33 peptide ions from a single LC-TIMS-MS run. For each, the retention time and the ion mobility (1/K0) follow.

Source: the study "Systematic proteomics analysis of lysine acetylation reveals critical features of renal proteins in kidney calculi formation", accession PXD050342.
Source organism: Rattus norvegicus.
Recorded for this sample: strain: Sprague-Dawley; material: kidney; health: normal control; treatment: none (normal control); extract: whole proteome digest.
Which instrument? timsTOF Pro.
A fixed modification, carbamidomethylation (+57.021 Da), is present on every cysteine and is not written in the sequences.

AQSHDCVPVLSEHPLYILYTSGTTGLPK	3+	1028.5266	75.1	1.130
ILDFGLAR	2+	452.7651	55.6	0.814
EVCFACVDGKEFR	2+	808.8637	40.4	1.106
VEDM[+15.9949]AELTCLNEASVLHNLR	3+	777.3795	62.8	1.026
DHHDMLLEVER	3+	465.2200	31.2	0.800
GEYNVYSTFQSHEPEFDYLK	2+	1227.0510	66.3	1.307
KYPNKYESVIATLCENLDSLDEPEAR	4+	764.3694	77.0	0.905
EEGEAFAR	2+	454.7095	11.7	0.820
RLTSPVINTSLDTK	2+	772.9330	34.8	1.091
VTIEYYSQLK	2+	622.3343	43.7	0.958
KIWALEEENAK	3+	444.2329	30.2	0.782
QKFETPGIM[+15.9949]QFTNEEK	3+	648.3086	40.8	0.850
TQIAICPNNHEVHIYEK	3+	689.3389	33.3	0.904
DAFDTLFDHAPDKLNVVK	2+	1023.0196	69.2	1.229
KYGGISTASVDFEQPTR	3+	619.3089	37.8	0.868
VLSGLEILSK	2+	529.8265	59.4	0.884
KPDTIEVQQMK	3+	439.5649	16.9	0.796
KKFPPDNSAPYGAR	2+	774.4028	11.9	1.021
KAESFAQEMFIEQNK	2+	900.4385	45.6	1.123
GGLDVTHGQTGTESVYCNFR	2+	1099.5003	40.9	1.275
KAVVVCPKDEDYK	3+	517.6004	10.9	0.879
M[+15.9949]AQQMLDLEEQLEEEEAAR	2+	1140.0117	67.6	1.251
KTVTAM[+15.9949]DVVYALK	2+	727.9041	45.0	1.089
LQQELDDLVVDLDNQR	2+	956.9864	73.6	1.174
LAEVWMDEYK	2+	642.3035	52.5	0.973
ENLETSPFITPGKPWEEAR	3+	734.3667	58.2	0.933
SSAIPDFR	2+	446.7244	33.6	0.803
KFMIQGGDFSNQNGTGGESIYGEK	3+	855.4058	47.4	0.961
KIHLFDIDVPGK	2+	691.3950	53.7	1.019
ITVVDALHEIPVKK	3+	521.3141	51.9	0.828
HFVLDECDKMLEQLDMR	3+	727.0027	65.1	0.995
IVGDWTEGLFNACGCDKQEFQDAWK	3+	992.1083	77.3	1.055
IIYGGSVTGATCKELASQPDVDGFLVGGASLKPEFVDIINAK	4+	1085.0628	79.3	1.318